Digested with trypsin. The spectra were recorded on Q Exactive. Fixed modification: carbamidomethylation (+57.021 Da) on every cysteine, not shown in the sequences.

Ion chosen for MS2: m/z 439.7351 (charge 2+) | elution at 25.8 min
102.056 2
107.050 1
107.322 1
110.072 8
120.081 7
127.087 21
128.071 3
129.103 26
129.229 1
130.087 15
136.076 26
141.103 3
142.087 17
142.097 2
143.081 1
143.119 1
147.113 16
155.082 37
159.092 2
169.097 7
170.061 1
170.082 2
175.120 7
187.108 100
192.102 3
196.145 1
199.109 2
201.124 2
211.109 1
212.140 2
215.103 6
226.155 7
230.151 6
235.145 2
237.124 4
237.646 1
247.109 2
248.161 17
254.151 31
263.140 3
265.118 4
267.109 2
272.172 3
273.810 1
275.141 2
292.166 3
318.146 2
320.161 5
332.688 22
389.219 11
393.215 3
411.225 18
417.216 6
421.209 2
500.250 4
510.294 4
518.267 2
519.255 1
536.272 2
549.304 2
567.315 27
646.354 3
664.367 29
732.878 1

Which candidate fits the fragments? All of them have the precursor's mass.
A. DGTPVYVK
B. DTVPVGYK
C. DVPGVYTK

Answer: C
Matching the b and y ions to the spectrum gives 1 for A, 1 for B and 8 for C.

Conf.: 0.99
Interpreted peaks: a2 = 187.11 | int. PG = 155.08 | int. VPG = 254.15 | y6 = 664.37 | y5 = 567.32 | Y immonium = 136.08 | y1-H2O = 129.10 | y6++ = 332.69 | int. PG-CO = 127.09 | y3 = 411.23 | y2 = 248.16 | y1 = 147.11 | y1-NH3 = 130.09 | y2-H2O = 230.15 | int. PGVY = 417.22 | b2 = 215.10 | int. GVY = 320.16 | int. YT-CO = 237.12 | int. YT = 265.12 | y4 = 510.29 | y6-H2O = 646.35 | y3-H2O = 393.22 | int. VY = 263.14 | y5-H2O = 549.30 | int. GVYT = 421.21 | int. YT-H2O = 247.11 | int. VY-CO = 235.15